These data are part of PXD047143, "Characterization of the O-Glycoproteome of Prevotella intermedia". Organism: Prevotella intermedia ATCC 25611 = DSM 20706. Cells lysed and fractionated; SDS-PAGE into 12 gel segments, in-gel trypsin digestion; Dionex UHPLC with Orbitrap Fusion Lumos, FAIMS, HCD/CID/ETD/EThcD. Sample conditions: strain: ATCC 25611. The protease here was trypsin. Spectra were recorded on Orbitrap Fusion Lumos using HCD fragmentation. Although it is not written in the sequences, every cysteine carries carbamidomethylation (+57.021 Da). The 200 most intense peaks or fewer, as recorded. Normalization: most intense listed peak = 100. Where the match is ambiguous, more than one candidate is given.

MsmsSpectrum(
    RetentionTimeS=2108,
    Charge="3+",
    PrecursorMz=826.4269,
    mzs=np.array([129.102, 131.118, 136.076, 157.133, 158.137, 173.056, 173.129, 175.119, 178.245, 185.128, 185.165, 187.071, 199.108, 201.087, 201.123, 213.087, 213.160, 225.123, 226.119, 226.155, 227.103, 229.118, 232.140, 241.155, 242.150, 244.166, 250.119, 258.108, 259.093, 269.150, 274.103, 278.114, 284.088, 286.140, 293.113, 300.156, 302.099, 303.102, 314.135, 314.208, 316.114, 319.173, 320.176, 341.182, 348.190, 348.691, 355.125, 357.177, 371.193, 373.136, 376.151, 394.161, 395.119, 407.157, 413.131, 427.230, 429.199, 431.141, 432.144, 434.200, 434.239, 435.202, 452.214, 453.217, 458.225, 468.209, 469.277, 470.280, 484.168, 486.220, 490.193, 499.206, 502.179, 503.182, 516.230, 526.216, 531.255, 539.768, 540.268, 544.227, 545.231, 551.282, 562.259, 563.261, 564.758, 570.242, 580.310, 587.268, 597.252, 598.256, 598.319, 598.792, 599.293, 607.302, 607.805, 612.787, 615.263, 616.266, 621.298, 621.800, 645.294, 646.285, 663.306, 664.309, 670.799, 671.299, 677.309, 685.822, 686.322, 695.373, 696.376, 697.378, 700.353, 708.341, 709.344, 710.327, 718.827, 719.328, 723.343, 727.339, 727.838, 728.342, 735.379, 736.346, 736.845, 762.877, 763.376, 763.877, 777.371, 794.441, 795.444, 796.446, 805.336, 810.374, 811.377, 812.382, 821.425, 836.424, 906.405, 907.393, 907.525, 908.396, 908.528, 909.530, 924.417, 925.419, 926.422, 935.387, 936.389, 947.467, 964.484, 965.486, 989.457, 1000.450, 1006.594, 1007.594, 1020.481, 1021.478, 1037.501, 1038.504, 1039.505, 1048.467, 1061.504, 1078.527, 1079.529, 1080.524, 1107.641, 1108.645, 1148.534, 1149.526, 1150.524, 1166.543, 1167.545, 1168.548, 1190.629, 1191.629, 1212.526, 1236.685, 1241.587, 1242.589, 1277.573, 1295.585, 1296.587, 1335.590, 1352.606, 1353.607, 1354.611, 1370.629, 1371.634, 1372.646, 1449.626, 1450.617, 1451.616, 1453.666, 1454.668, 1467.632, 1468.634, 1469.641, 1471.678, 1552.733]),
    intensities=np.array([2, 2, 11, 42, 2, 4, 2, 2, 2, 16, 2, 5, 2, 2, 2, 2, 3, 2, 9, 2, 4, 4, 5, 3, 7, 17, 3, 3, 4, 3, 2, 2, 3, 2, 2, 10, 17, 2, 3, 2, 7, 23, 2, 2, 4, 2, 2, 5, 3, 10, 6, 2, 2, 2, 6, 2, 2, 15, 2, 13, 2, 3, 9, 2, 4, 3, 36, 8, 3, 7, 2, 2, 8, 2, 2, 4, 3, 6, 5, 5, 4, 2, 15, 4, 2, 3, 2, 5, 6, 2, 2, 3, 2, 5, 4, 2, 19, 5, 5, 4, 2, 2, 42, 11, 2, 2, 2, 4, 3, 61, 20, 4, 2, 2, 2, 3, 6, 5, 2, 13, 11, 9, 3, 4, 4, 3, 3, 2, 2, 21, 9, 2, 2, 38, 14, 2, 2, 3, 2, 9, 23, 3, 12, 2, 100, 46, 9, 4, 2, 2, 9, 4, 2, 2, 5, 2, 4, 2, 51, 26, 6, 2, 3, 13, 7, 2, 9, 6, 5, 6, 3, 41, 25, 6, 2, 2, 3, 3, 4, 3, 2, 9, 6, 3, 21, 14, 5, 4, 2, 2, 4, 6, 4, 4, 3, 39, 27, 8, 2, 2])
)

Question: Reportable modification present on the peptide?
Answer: None to report.

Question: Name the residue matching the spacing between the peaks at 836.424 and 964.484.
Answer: The separation is 128.060, consistent with glutamine (Q) at residue mass 128.059.

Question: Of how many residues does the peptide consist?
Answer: 21 residues in total.

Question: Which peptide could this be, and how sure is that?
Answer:
1. LQELHNTQNYETVIVPEPQPK	99%

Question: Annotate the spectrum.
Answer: y1-18 129.102 | Imm-Y 136.076 | b2-17 225.123 | y2-18 226.155 | b2 242.150 | y2 244.166 | int(TVI) 314.208 | y6^2 348.190 | y6^2 13C 348.691 | b3 371.193 | int(YET-18) 376.151 | int(YET) 394.161 | int(NYE) 407.157 | int(PEPQ) 452.214 | int(PEPQ) 13C 453.217 | y4 469.277 | y4 13C 470.280 | b9-17^2 531.255 | b9^2 539.768 | b9^2 13C 540.268 | y5-18 580.310 | y5 598.319 | b10-17^2 612.787 | b10^2 621.298 | b10^2 13C 621.800 | b11-17^2 677.309 | b11^2 685.822 | b11^2 13C 686.322 | y6 695.373 | y6 13C 696.376 | y6 13C2 697.378 | b12-18^2 727.339 | b12-18^2 13C 727.838 | b6 735.379 | b12^2 736.346 | b12^2 13C 736.845 | b13-17^2 777.371 | y7 794.441 | y7 13C 795.444 | y7 13C2 796.446 | y14^2 821.425 | b7 836.424 | y8 907.525 | y8 13C 908.528 | y8 13C2 909.530 | b8-17 947.467 | b8 964.484 | b8 13C 965.486 | y9 1006.594 | y9 13C 1007.594 | b9-17 1061.504 | b9 1078.527 | b9 13C 1079.529 | b9 13C2 1080.524 | y10 1107.641 | y10 13C 1108.645 | y11 1236.685 | b10 1241.587 | b10 13C 1242.589 | b11 1370.629 | b11 13C 1371.634 | b11 13C2 1372.646 | b12-18 1453.666 | b12-18 13C 1454.668 | b12 1471.678 | b13-18 1552.733
Likely interfering peptide: AIDGEEINFTQDSGR, charge 2, m/z 826.38; its peaks: y1 175.119 | b2 185.128 | y2 232.140 | b3 300.156 | y3 319.173 | b4 357.177 | y4 434.200 | b5 486.220 | y5 562.259 | b6 615.263 | y6 663.306 | b7 728.342 | y7 810.374 | y8 924.417 | b9 989.457 | y9 1037.501 | y10 1166.543 | y11 1295.585 | y12 1352.606 | y13 1467.632